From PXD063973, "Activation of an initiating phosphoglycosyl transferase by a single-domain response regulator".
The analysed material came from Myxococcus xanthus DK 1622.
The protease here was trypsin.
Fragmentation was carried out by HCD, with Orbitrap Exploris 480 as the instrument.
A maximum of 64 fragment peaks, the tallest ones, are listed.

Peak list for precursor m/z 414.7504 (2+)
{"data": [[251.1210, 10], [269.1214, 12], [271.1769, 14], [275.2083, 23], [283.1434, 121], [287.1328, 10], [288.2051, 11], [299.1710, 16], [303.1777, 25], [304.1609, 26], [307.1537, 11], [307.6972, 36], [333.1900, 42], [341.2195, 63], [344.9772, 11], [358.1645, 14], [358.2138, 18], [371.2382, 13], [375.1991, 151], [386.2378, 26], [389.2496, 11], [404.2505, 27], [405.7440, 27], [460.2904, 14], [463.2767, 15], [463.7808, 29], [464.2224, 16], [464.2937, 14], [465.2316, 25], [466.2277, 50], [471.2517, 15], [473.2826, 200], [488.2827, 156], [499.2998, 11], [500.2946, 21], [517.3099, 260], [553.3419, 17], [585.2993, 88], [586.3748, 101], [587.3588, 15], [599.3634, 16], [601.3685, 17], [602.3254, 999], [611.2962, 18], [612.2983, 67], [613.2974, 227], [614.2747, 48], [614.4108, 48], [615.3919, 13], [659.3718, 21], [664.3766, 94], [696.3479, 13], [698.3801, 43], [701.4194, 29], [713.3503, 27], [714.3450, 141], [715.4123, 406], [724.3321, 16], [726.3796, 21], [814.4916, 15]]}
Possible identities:
  ILNLAER (confidence 98%)
Molecular formula: C36H65N11O11 | Mass error: -0.3 ppm | Bonds covered: 5 of 6
Assigned peaks: 304.16: y2; 375.20: y3; 488.28: y4; 602.33: y5; 715.41: y6; 358.21: y6++; 341.22: b3; 287.13: y2-NH3; 471.25: y4-NH3; 585.30: y5-NH3; 698.38: y6-NH3; 405.74: p-H2O++; 299.17: internal NLA